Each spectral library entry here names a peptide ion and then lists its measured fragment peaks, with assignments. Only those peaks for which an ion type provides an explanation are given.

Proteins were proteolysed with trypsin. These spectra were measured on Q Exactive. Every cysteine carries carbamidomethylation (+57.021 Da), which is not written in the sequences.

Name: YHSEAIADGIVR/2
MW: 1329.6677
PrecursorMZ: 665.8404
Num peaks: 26
102.055 1 E immonium
110.071 73 H immonium
136.075 10 Y immonium
157.133 2 internal-AI-CO
175.118 18 y1+
185.128 2 internal-AI
217.081 1 internal-SE
225.097 8 internal-HS
257.161 3 y2-NH3+
273.134 25 a2+
274.185 2 y2+
288.119 4 internal-SEA
301.129 100 b2+
370.150 4 b3-H2O+
388.160 6 b3+
427.261 2 y4-NH3+
444.292 67 y4+
559.318 3 y5+
584.306 6 y11++
630.353 12 y6+
743.436 9 y7+
814.481 13 y8+
943.521 23 y9+
1012.532 3 y10-H2O+
1030.550 98 y10+
1149.596 21 y11-H2O+
Match confidence: 99%

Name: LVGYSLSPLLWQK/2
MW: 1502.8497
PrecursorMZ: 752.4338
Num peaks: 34
101.071 17 Q immonium
129.103 16 y1-H2O+
130.087 5 y1-NH3+
136.076 38 Y immonium
147.113 9 y1+
157.097 3 internal-VG
159.092 14 W immonium
173.129 3 internal-SL-CO
183.149 8 internal-PL-CO
185.165 100 a2+
193.097 14 internal-GY-CO
201.124 9 internal-SL
211.144 11 internal-PL
213.160 33 b2+
221.093 7 internal-GY
257.160 8 y2-H2O+
258.145 12 y2-NH3+
270.182 24 b3+
275.171 9 y2+
290.114 7 internal-GYS-H2O
298.179 13 internal-LSP
308.124 10 internal-GYS
315.146 8 internal-WQ
324.228 12 internal-PLL
411.259 9 internal-LSPL
444.226 4 y3-NH3+
461.251 33 y3+
510.307 7 internal-PLLW
574.335 14 y4+
638.365 3 internal-PLLWQ
784.473 45 y6+
871.508 24 y7+
1071.610 17 y9+
1291.694 14 y11+
Match confidence: 99%

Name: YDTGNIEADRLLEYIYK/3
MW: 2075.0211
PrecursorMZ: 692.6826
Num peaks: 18
147.112 57 y1+
251.103 70 a2+
273.120 15 internal-TGN
279.097 53 b2+
292.166 10 y2-H2O+
310.176 100 y2+
423.262 19 y3+
586.325 11 y4+
642.357 11 y10++
763.419 12 y12++
875.420 14 b15-NH3++
899.470 13 y15++
956.985 24 y16++
1283.706 10 y10+
1412.744 56 y11+
1473.713 11 b13-NH3+
1490.723 16 b13+
1696.886 61 y14+
Match confidence: 99%

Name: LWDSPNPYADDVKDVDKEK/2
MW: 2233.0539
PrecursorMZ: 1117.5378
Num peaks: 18
159.091 11 W immonium
272.176 48 a2+
276.155 10 y2+
300.172 65 b2+
404.252 40 y3+
415.200 36 b3+
599.289 11 b5+
618.349 55 y5+
733.377 23 y6+
752.870 11 y13-NH3++
761.379 15 y13++
861.463 23 y7+
866.925 18 y15++
960.539 16 y8+
1075.563 11 y9+
1261.629 37 y11+
1504.717 17 y13-NH3+
1521.749 100 y13+
Match confidence: 99%